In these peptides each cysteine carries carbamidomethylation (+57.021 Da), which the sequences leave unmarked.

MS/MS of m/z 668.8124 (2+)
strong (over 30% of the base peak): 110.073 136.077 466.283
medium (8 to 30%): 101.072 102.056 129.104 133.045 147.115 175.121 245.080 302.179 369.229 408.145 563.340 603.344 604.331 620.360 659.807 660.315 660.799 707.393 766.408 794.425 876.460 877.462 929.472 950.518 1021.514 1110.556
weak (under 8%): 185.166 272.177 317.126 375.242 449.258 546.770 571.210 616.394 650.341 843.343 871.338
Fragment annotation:
  102.056 a1
  110.073 immonium H
  136.077 immonium Y
  175.121 y1
  245.080 b2
  272.177 y2
  302.179 y5^2
  369.229 y3
  408.145 b3
  449.258 y4-17
  466.283 y4
  546.770 y8^2
  571.210 b4
  603.344 y5
  659.807 p-18^2
  766.408 y6
  843.343 a6
  871.338 b6
  929.472 y7
Likeliest peptide: EDYYYHPPPR
Assignment confidence: 99%
Modified residues: none; Elemental formula: C63H81N15O18; Monoisotopic mass: 1335.5884 Da; Error: +16.3 ppm; Intensity explained: 61%; Cleavages seen: 8 of 9; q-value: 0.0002; Source protein: Heterogeneous nuclear ribonucleoprotein R (HNRNPR, O43390); Residues: 432-441; Organism: Homo sapiens; Observed mass: 1335.610 Da; Termini: one end was not made by the enzyme; Order taken from the database: E1-D2

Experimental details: Biological source: Homo sapiens. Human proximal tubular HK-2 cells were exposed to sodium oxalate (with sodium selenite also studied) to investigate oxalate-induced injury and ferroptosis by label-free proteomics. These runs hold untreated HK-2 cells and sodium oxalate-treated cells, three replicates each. Sample details: strain: HK-2; material: cells; treatment: sodium oxalate. The digestion used trypsin. Instrument: Q Exactive (fragmentation by HCD).